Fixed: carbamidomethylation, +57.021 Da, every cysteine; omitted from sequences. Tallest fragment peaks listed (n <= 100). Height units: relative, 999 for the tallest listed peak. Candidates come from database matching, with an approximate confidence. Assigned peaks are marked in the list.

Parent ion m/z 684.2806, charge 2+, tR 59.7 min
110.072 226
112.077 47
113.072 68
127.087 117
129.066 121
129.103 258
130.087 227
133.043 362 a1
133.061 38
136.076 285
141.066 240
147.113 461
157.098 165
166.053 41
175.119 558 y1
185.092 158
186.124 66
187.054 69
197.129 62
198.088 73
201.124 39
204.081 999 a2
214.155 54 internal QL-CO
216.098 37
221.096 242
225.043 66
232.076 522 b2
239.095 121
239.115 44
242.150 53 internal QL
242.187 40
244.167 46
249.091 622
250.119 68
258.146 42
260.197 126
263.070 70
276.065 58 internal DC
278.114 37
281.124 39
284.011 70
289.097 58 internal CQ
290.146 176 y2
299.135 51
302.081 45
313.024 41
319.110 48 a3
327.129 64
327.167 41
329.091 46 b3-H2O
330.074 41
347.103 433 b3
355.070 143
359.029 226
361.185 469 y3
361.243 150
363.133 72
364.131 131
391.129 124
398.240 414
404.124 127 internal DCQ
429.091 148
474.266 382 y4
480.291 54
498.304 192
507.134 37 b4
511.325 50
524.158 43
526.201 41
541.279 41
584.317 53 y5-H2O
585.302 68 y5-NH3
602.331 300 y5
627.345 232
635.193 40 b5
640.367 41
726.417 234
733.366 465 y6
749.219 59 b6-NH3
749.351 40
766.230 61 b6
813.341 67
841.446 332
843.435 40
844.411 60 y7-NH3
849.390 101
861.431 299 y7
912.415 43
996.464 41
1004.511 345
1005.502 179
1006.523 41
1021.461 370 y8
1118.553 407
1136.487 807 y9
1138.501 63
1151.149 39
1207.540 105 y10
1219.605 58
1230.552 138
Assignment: CADCQMQLADR (99%)
Formula: C51H86N18O20S3
Theoretical neutral mass: 1366.5428 Da
Precursor error: +2.8 ppm
Share of listed intensity explained: 44%
Bonds covered: 10 of 10
Protein match: LIM/homeobox protein Lhx4 (LHX4, Q969G2)
Residues: 57-67
Precursor neutral mass: 1366.547 Da
Stretches of unproven order: none

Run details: The origin of the sample is Homo sapiens. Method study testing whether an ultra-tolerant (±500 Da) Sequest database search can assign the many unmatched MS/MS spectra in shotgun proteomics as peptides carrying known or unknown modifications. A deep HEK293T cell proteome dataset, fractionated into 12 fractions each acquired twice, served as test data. The sample: strain: HEK293T; material: cells; method: Q Exactive, data-dependent MS/MS. Peptides were generated by digestion with trypsin. These are HCD spectra.